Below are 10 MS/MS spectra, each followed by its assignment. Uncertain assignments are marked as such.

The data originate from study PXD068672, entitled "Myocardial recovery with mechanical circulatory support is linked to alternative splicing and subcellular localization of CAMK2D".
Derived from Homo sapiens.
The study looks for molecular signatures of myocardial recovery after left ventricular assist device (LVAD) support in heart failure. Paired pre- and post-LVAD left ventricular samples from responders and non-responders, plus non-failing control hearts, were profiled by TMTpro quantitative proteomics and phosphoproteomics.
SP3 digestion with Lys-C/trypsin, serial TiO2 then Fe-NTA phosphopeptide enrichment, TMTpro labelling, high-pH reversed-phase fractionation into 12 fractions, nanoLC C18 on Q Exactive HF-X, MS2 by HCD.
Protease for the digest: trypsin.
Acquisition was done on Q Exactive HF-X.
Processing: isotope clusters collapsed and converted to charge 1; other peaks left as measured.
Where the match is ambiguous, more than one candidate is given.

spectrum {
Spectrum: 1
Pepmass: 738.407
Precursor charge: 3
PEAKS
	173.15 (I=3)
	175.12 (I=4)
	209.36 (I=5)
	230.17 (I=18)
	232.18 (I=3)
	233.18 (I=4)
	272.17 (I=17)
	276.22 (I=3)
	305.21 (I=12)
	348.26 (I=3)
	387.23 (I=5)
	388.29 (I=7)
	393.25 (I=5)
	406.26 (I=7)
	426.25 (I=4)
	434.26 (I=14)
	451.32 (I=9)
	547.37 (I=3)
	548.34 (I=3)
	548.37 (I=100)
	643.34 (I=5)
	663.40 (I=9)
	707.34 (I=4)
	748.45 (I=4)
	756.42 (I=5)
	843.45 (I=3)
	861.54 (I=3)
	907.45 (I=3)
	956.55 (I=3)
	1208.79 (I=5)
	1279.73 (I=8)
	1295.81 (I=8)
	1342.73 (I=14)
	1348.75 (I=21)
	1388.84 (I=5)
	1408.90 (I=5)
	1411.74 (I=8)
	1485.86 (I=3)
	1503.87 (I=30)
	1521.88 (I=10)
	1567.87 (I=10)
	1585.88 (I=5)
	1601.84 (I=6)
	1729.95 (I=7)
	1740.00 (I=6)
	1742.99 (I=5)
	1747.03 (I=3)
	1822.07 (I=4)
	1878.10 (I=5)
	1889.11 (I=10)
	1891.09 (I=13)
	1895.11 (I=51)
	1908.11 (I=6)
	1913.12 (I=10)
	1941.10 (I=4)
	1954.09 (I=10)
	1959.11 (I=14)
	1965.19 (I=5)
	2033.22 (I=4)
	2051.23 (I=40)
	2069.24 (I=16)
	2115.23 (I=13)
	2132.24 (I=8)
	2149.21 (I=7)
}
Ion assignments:
mz,ion
451.32,y1
548.37,y2
663.40,y3
1208.79,y5
1295.81,y6
1408.90,y7
434.26,b1
707.34,b4-98
907.45,b6-98
1567.87,b9-98
1601.84,b9-64
406.26,a1
748.45,internal-SIK[+304.2071]D
305.21,tag ion
Putative peptide: [+304.2071]-EM[+15.9949]GS[+79.9663]LSIK[+304.2071]DPK[+304.2071]
Conf.: 0.98
PTMs: a TMTpro tag on the N-terminus, oxidation on M2, phosphorylation on S4, a TMTpro tag on K8 and a TMTpro tag on K11
Bond coverage: 7 of 10
Organism: Homo sapiens
Neutral mass: 2212.199 Da

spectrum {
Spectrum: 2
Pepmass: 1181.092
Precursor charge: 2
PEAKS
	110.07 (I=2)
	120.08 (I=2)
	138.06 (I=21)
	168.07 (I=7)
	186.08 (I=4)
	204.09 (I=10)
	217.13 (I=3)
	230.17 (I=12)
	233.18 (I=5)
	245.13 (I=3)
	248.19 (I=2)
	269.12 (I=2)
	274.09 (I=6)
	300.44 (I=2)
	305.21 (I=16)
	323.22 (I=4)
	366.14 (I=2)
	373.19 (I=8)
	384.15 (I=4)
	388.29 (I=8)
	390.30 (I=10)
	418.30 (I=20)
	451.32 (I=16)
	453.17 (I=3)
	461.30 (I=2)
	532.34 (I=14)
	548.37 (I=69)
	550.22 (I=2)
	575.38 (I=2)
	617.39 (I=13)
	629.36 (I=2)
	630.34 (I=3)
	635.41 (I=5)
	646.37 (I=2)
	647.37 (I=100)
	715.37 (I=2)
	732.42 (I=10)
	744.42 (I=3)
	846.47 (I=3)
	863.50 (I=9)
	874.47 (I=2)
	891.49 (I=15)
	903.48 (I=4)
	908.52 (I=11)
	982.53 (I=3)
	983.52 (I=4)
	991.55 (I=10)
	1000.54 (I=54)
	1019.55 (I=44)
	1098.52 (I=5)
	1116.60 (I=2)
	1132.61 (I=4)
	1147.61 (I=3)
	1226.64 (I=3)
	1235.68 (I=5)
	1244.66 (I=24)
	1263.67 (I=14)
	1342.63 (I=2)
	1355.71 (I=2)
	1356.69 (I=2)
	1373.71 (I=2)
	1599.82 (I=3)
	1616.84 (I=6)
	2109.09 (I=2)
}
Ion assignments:
mz,ion
451.32,y1
548.37,y2
715.37,y3
1098.52,y7
1342.63,y9
418.30,b1
532.34,b2
647.37,b3
744.42,b4
891.49,b5
1019.55,b6
1116.60,b7
1263.67,b8
617.39,y3-98
732.42,y4-98
846.47,y5-98
903.48,y6-98
1000.54,y7-98
1147.61,y8-98
1244.66,y9-98
1616.84,y12-98
629.36,b3-18
630.34,b3-17
874.47,b5-17
390.30,a1
863.50,a5
991.55,a6
1235.68,a8
217.13,internal-PF-28
245.13,internal-PF
269.12,internal-PGN
373.19,internal-PFQ
384.15,internal-PGND
120.08,immonium F
305.21,tag ion
Putative peptide: [+304.2071]-LNDPFQPFPGNDS[+79.9663]PK[+304.2071]
Conf.: 0.99
PTMs: a TMTpro tag on the N-terminus, phosphorylation on S13 and a TMTpro tag on K15
Bond coverage: 11 of 14
Organism: Homo sapiens
Neutral mass: 2360.169 Da

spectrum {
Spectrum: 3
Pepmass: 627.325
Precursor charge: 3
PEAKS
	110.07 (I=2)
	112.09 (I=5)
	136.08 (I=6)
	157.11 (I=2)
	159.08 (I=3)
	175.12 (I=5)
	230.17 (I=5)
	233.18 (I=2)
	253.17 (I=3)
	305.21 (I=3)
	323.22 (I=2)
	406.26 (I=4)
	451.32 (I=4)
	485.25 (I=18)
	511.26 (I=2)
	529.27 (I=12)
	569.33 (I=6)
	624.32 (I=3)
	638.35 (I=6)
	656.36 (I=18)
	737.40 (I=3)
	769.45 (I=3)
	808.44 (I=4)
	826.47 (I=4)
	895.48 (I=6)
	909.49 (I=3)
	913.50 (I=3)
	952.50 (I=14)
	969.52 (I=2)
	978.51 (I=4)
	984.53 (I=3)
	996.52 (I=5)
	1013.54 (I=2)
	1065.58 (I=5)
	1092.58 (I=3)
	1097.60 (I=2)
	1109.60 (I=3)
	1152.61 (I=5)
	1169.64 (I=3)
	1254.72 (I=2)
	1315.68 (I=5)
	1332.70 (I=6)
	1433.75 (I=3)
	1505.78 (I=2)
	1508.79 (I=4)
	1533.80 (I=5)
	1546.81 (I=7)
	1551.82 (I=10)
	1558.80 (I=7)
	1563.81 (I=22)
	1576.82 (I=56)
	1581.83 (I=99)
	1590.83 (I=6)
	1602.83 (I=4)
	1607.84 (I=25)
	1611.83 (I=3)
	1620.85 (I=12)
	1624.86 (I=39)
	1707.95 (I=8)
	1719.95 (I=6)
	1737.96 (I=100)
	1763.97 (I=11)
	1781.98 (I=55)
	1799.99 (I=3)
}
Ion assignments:
mz,ion
175.12,y1
406.26,b1
569.33,b2
656.36,b3
769.45,b4
826.47,b5
913.50,b6
984.53,b7
157.11,y1-18
529.27,y5-98
1013.54,y10-98
638.35,b3-18
895.48,b6-18
112.09,immonium R-17
136.08,immonium Y
305.21,tag ion
Putative peptide: [+304.2071]-TYSLGSALRPSTS[+79.9663]R
Conf.: 0.45
Also possible: [+304.2071]-TYSLGSALRPS[+79.9663]TSR (0.35); [+304.2071]-TYSLGSALRPST[+79.9663]SR (0.20)
The site of the modification is ambiguous.
Organism: Homo sapiens
Neutral mass: 1878.953 Da

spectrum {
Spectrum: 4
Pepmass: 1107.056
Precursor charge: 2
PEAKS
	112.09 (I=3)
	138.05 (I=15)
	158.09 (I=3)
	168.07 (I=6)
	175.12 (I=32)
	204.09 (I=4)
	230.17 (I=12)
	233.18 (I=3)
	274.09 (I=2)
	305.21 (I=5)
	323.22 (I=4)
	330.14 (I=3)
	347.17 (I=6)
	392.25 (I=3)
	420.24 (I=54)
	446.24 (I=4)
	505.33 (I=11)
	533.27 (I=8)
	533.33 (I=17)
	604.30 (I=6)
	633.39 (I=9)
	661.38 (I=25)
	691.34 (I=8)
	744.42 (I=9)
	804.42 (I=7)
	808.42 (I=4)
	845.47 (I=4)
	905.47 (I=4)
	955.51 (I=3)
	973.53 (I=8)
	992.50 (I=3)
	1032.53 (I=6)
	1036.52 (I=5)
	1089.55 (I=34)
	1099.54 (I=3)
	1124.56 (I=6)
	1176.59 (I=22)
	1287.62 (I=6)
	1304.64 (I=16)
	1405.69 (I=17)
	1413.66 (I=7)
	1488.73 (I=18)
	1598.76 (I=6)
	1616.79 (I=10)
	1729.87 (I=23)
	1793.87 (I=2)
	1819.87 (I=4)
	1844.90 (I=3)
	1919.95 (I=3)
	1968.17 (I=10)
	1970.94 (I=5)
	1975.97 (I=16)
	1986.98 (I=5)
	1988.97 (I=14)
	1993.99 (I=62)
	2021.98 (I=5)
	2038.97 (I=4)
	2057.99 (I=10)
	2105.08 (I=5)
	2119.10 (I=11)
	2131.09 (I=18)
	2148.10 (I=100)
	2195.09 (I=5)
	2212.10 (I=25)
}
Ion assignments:
mz,ion
175.12,y1
347.17,y3
446.24,y4
533.27,y5
604.30,y6
691.34,y7
804.42,y8
905.47,y9
992.50,y10
1089.55,y11
1176.59,y12
1304.64,y13
1405.69,y14
1793.87,y17
420.24,b1
533.33,b2
661.38,b3
808.42,b4
1124.56,b7
158.09,y1-17
330.14,y3-17
1287.62,y13-17
1488.73,y15-64
1616.79,y16-64
1729.87,y17-64
744.42,b4-64
845.47,b5-64
973.53,b6-64
2021.98,b17-17
392.25,a1
505.33,a2
633.39,a3
112.09,immonium R-17
305.21,tag ion
Putative peptide: [+304.2071]-DIQM[+15.9949]TQSPSTLSASVGDR
Conf.: 0.99
PTMs: a TMTpro tag on the N-terminus and oxidation on M4
Bond coverage: 16 of 17
Neutral mass: 2212.097 Da

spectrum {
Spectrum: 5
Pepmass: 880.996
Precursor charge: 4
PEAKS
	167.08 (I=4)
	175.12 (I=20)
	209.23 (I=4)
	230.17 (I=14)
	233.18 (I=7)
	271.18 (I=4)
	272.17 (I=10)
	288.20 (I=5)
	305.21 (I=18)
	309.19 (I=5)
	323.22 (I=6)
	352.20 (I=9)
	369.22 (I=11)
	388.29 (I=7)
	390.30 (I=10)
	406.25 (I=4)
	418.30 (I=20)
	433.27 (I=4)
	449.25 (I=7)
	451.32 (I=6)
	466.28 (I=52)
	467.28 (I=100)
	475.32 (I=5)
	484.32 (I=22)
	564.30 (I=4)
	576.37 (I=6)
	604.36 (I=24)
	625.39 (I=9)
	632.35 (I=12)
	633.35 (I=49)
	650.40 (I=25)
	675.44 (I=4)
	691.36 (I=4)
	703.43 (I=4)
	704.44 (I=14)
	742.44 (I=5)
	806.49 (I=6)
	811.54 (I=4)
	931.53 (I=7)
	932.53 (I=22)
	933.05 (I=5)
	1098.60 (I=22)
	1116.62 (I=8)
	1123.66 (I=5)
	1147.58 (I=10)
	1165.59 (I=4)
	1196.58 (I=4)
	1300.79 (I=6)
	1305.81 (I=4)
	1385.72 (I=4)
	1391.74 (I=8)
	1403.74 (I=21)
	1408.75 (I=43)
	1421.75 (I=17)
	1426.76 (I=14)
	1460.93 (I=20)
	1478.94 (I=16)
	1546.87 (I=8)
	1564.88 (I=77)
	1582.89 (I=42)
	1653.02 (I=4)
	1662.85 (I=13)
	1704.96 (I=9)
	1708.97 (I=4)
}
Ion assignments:
mz,ion
175.12,y1
288.20,y2
484.32,y4
433.27,b1
691.36,b3
1123.66,b4
1653.02,b6
933.05,b8^2+
271.18,y2-17
650.40,y6-98
305.21,tag ion
Putative peptide: [+304.2071]-QEEK[+304.2071]PK[+304.2071]PDPVLK[+304.2071]S[+79.9663]PS[+79.9663]PVLR
Conf.: 0.90
PTMs: a TMTpro tag on the N-terminus, a TMTpro tag on K4, a TMTpro tag on K6, a TMTpro tag on K12, phosphorylation on S13 and phosphorylation on S15
Bond coverage: 8 of 18
Organism: Homo sapiens
Neutral mass: 3519.955 Da

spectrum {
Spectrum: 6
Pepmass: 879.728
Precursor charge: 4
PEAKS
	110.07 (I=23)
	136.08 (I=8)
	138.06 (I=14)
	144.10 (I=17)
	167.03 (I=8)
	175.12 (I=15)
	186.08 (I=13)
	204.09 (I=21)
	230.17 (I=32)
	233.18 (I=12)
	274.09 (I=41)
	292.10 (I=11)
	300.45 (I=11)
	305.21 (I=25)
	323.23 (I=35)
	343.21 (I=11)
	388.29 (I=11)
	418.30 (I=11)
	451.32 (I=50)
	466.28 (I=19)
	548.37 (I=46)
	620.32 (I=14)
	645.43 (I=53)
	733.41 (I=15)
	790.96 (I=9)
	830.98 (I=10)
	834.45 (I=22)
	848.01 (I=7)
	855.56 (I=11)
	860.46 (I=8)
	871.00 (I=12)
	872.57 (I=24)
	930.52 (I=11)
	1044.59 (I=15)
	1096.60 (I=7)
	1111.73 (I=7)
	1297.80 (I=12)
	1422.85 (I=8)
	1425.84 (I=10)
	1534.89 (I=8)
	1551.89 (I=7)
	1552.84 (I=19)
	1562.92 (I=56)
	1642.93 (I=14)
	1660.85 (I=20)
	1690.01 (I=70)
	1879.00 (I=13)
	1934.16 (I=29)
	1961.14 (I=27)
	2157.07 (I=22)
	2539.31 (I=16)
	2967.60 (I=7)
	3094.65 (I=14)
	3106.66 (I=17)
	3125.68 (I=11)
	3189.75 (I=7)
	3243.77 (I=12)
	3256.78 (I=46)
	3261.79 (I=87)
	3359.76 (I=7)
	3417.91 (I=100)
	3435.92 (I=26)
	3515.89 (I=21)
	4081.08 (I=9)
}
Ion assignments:
mz,ion
451.32,y1
1111.73,y4
1297.80,y6
418.30,b1
1422.85,b7
1551.89,b8
1879.00,b11-98
2967.60,b18-98
3515.89,precursor
305.21,tag ion
Putative peptide: [+304.2071]-IEENSLK[+304.2071]EEES[+79.9663]IEGEK[+304.2071]EVK[+304.2071]
Conf.: 0.85
PTMs: a TMTpro tag on the N-terminus, a TMTpro tag on K7, phosphorylation on S11, a TMTpro tag on K16 and a TMTpro tag on K19
Bond coverage: 6 of 18
Organism: Homo sapiens
Neutral mass: 3514.883 Da

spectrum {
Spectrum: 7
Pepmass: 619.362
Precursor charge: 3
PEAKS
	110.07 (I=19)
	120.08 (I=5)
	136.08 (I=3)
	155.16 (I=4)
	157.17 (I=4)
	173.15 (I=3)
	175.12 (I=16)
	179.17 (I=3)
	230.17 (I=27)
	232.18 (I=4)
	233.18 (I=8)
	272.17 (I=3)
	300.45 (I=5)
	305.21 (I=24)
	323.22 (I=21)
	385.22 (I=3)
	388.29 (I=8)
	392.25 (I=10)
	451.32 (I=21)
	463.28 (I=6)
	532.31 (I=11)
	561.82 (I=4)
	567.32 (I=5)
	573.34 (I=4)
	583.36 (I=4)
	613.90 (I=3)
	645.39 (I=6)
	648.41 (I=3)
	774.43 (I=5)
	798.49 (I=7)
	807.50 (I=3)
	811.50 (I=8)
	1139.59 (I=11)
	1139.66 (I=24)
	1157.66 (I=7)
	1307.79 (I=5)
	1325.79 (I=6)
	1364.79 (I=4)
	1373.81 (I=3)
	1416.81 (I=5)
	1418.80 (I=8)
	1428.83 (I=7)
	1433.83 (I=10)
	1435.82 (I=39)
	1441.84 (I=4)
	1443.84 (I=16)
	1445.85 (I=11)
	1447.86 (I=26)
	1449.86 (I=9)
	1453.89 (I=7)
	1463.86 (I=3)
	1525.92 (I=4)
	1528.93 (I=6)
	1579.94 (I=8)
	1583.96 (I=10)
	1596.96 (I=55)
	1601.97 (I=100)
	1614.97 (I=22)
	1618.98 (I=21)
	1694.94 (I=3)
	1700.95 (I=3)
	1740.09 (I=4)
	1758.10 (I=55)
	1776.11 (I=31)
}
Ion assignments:
mz,ion
451.32,y1
613.90,y5^2+
392.25,b1
463.28,b2
648.41,y6-98^2+
532.31,b3-98
645.39,b4-98
774.43,b5-98
1307.79,b7-98
305.21,tag ion
Putative peptide: [+304.2071]-SAS[+79.9663]LETK[+304.2071]K[+304.2071]
Conf.: 0.90
PTMs: a TMTpro tag on the N-terminus, phosphorylation on S3, a TMTpro tag on K7 and a TMTpro tag on K8
Bond coverage: 4 of 7
Organism: Homo sapiens
Neutral mass: 1855.064 Da

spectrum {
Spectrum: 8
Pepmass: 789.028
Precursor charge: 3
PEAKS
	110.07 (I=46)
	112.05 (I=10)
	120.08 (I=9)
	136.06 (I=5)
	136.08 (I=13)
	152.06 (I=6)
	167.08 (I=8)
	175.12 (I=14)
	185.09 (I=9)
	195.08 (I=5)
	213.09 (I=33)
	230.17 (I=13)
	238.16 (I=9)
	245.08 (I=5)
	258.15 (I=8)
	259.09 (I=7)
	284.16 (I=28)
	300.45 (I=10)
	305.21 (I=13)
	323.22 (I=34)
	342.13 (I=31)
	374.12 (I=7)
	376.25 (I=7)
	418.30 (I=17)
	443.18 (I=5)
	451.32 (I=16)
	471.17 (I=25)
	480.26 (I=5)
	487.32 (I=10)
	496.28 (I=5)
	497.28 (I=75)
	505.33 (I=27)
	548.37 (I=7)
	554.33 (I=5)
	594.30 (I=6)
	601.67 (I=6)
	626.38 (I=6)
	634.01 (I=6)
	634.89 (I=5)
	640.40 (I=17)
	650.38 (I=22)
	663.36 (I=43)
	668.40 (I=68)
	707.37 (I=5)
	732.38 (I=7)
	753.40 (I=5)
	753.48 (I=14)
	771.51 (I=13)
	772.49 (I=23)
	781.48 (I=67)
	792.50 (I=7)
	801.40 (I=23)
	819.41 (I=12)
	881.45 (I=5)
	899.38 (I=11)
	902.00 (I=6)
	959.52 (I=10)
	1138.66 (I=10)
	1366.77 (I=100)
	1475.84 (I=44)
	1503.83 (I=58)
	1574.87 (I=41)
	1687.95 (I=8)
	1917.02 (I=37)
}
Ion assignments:
mz,ion
175.12,y1
497.28,y4
418.30,b1
505.33,b2
668.40,b3
781.48,b4
480.26,y4-17
663.36,y6-98
487.32,b2-18
650.38,b3-18
640.40,a3
753.48,a4
342.13,internal-PDE
374.12,internal-DEE
471.17,internal-PDEE
136.08,immonium Y
305.21,tag ion
Putative peptide: [+304.2071]-ISYIPDEEVSS[+79.9663]PS[+79.9663]PPQR
Conf.: 0.70
Also possible: [+304.2071]-ISYIPDEEVS[+79.9663]SPS[+79.9663]PPQR (0.20)
The site of the modification is ambiguous.
Organism: Homo sapiens
Neutral mass: 2364.062 Da

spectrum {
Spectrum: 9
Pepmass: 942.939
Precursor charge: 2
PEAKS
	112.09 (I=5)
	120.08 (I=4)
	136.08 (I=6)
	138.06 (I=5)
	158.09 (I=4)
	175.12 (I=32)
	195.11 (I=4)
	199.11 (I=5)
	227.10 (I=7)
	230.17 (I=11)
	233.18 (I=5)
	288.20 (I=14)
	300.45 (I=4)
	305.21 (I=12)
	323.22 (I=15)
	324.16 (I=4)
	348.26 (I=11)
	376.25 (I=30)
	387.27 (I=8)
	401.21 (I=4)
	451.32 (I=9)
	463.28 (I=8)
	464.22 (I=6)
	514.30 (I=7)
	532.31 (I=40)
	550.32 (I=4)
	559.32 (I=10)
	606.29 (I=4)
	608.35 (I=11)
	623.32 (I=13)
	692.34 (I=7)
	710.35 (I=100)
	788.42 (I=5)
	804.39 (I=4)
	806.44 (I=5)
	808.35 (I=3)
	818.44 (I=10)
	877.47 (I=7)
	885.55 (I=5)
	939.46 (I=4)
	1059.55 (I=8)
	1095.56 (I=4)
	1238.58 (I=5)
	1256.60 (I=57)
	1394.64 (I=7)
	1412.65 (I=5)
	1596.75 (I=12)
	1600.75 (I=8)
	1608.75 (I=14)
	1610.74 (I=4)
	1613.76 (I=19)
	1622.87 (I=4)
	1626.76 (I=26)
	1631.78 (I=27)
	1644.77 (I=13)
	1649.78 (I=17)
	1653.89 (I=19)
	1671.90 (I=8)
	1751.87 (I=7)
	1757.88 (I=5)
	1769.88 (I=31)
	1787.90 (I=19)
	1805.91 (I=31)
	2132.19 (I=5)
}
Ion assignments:
mz,ion
175.12,y1
623.32,y5
376.25,b1
463.28,b2
550.32,b3
1095.56,b8
158.09,y1-17
606.29,y5-17
692.34,y6-98
532.31,b3-18
348.26,a1
112.09,immonium R-17
136.08,immonium Y
305.21,tag ion
Putative peptide: [+304.2071]-ASSPGYIDS[+79.9663]PTYSR
Conf.: 0.35
Also possible: [+304.2071]-ASSPGY[+79.9663]IDSPTYSR (0.30); [+304.2071]-ASS[+79.9663]PGYIDSPTYSR (0.20)
The site of the modification is ambiguous.
Organism: Homo sapiens
Neutral mass: 1883.863 Da

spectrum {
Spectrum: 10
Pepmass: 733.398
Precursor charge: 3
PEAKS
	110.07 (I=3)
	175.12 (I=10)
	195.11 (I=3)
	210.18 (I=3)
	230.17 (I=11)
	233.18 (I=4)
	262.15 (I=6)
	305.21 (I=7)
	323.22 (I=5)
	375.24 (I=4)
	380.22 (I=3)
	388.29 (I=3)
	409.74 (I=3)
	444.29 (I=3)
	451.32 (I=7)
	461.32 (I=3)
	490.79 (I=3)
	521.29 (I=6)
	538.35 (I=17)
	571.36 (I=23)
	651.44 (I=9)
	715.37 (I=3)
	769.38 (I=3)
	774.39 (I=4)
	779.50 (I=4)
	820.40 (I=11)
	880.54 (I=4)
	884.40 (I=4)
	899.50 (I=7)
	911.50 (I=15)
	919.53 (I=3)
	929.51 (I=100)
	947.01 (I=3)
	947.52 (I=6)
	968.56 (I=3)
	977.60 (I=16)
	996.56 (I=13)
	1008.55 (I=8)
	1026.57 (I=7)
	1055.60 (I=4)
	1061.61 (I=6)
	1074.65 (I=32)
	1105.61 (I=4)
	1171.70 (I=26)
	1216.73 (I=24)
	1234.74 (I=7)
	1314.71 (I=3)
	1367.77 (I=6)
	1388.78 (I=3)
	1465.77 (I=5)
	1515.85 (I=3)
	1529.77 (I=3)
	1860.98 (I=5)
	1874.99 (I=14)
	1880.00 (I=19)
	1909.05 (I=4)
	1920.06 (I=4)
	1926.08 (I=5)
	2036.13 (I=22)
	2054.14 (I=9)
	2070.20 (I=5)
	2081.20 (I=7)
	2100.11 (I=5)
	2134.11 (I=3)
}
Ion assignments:
mz,ion
451.32,y1
538.35,y2
651.44,y3
779.50,y4
880.54,y5
977.60,y6
1074.65,y7
1171.70,y8
461.32,b1
380.22,b4^2+
929.51,b6-98
1026.57,b7-98
195.11,internal-PP
305.21,tag ion
Putative peptide: [+304.2071]-RPSNST[+79.9663]PPPTQLSK[+304.2071]
Conf.: 0.70
Also possible: [+304.2071]-RPSNS[+79.9663]TPPPTQLSK[+304.2071] (0.30)
The site of the modification is ambiguous.
Organism: Homo sapiens
Neutral mass: 2197.172 Da